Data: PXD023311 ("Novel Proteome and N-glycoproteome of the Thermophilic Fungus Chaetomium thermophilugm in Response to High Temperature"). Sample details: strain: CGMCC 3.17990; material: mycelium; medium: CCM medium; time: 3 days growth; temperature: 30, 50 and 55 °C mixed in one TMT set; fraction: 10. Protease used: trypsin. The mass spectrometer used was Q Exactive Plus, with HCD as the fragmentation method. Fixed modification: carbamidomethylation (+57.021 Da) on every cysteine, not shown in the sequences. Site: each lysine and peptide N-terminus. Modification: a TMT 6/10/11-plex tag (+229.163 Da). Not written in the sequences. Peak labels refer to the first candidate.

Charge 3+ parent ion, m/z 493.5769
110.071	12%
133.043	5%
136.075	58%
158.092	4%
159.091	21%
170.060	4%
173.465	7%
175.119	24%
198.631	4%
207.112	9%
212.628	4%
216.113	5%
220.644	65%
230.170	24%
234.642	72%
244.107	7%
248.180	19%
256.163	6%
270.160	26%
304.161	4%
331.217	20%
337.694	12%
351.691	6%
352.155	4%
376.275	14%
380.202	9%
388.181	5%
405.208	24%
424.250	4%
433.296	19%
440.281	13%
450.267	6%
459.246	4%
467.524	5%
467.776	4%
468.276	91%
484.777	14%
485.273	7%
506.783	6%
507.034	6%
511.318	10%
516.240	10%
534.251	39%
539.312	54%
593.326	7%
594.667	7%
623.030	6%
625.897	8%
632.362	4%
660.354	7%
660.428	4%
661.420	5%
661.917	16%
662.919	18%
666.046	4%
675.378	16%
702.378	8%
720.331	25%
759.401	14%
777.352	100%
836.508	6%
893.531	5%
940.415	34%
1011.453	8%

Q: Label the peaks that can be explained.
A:
777.352: y6
468.276: b2
234.642: b2++
136.075: imm Y
539.312: b3
534.251: y4
940.415: y7
270.160: b3++
720.331: y5
175.119: y1
405.208: y3
230.170: whole tag
159.091: imm W
331.217: b1
759.401: b5
440.281: a2
110.071: imm H
511.318: a3
516.240: y4-H2O
380.202: b5++
1011.453: y8
702.378: b4
244.107: internal GW
351.691: b4++
450.267: b2-H2O
388.181: y3-NH3
216.113: internal GW-CO
352.155: y5-NH3++
158.092: y1-NH3
304.161: y2

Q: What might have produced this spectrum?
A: THAYGWETER
Confidence in the match: confident
Alternative assignments: nothing close

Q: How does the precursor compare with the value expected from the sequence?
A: The calculated m/z is 493.5790, so the error is -4.3 ppm.

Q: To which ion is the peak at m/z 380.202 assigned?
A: m/z 380.202 is labelled b5++, which refers to the first 5 residues (THAYG), charge 2+.

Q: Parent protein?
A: cysteine desulfurase (CTHT_0051230, G0SDB9, Chaetomium thermophilum), residues 157 to 166.